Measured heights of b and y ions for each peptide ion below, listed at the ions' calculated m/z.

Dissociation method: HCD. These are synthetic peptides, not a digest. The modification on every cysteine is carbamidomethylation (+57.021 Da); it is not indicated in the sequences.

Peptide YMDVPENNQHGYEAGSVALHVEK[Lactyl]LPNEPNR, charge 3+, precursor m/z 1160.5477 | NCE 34
175.119 71 y1
295.111 18 b2
386.215 28 y3
410.138 100 b3
702.865 23 y11^2+
726.353 91 y6
839.437 21 y7
952.005 21 y17^2+
1039.553 28 y8
1126.569 23 y20^2+
1168.596 75 y9
1195.098 31 y21^2+
1267.664 58 y10
1404.723 35 y11
1486.218 45 y26^2+

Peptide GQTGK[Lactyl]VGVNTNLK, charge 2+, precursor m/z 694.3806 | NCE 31
147.113 23 y1
186.087 64 b2
260.197 1 y2
287.135 28 b3
374.240 7 y3
475.287 9 y4
522.806 5 y9^2+
544.273 11 b5
589.330 19 y5
643.341 2 b6
688.399 11 y6
745.420 100 y7
844.489 62 y8
1044.605 8 y9
1101.626 42 y10
1202.674 23 y11

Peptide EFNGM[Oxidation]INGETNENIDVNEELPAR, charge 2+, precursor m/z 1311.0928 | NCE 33
175.119 18 y1
343.209 100 y3
456.293 33 y4
585.336 20 y5
828.421 37 y7
927.489 37 y8
1042.516 67 y9
1269.643 29 y11
1613.777 40 y14